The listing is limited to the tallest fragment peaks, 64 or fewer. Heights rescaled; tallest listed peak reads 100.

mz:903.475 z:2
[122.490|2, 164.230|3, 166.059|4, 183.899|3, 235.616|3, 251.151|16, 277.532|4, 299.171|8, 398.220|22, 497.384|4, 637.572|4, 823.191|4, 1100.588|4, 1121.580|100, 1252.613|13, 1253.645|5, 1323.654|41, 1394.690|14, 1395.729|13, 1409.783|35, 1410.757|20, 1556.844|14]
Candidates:
1. LGQLAAMPMLNYTVQR (0.90)
PTMs: none
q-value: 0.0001
Precursor neutral mass: 1804.935 Da
Stretches of unproven order: L1-Q3, P8-R16
Interpreted peaks:
1121.580: y9
1252.613: y10 +M
1323.654: y11 +A
1394.690: y12 +A
299.171: b3 +LGQ

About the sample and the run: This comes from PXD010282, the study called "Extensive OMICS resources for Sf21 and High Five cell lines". The study covers Spodoptera frugiperda and Trichoplusia ni. Conditions of this sample: strain: High Five; material: cells; extract: tryptic peptides, high pH reversed-phase prefractionated; method: MaxQuant Andromeda peak list, HCD FTMS. Proteins were subjected to digestion with trypsin. Where isotope peaks gave a fragment's charge, it was converted to its singly charged m/z.